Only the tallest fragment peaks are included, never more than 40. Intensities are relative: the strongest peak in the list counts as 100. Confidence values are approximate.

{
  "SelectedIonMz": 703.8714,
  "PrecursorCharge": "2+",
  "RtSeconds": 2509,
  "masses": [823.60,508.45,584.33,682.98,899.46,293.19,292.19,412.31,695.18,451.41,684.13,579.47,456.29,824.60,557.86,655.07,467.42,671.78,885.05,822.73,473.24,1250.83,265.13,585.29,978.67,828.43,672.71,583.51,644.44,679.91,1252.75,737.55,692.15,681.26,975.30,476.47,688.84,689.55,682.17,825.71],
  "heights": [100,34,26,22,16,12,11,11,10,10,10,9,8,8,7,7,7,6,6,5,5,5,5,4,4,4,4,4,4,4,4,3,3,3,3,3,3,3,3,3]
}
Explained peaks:
y1 +K(+304.21)	451.41
y2 +G	508.45
y3 +A	579.47
y5 +PF	823.60
y5++	412.31
y6++ +Q	476.47
y7++ +Y	557.86
b2 +YE	293.19
b3 +Y	456.29
b4 +Q	584.33
b5 +P	681.26
b6 +F	828.43
b7 +A	899.46
a2	265.13
precursor-H2O++	695.18
b4 iso1	585.29
y5 iso1	824.60
What it could be:
- YEYQPFAGK(+304.21)	99%
Modified residues: a TMTpro tag on K9
Calculated mass: 1405.7203 Da
Mass error: +5.7 ppm
Matched intensity: 68%
Cleavages seen: 7 of 8
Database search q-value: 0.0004
Source protein: WD repeat-containing protein 1 (WDR1, O75083)
Location: 96-104
Neutral mass: 1405.728 Da

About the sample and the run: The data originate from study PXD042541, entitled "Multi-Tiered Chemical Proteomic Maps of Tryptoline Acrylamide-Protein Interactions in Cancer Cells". The sample was sourced from Homo sapiens. Recorded for this sample: strain: Ramos; material: cells. Cleaved with trypsin. Ion dissociation was performed by CID. The fragment scans are low resolution (about ±0.5 m/z).